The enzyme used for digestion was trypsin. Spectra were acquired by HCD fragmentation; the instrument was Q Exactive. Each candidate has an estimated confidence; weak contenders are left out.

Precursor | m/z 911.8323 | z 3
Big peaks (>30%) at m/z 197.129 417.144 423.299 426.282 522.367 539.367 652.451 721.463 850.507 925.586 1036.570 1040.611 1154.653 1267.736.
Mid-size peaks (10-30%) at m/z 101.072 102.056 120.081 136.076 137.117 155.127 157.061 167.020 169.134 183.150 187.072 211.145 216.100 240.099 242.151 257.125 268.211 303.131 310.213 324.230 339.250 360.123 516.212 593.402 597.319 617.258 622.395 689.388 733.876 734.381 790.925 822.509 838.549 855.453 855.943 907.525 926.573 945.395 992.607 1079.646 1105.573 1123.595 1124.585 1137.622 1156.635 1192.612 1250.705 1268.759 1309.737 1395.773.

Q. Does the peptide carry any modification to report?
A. Yes, as follows: a heavy SILAC label on K26.

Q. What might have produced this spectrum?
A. VPILVAQEGESSQQLNDSSVIISALK(+8.01)
Assignment confidence: near certain

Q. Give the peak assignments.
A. 155.127 = y1; 268.211 = y2; 339.250 = y3; 426.282 = y4; 539.367 = y5; 652.451 = y6; 838.549 = y8; 925.586 = y9; 1040.611 = y10; 1154.653 = y11; 1267.736 = y12; 197.129 = b2; 310.213 = b3; 423.299 = b4; 522.367 = b5; 593.402 = b6; 721.463 = b7; 850.507 = b8; 907.525 = b9; 1036.570 = b10; 1123.595 = b11; 137.117 = y1-18; 1137.622 = y11-17; 1250.705 = y12-17; 1192.612 = b12-18; 169.134 = a2; 822.509 = a8; 183.150 = int. PI-28; 187.072 = int. EG; 211.145 = int. PI; 216.100 = int. SQ; 242.151 = int. QL; 257.125 = int. QQ; 303.131 = int. SSQ; 324.230 = int. PIL; 622.395 = int. PILVAQ; 101.072 = Imm-Q; 102.056 = Imm-E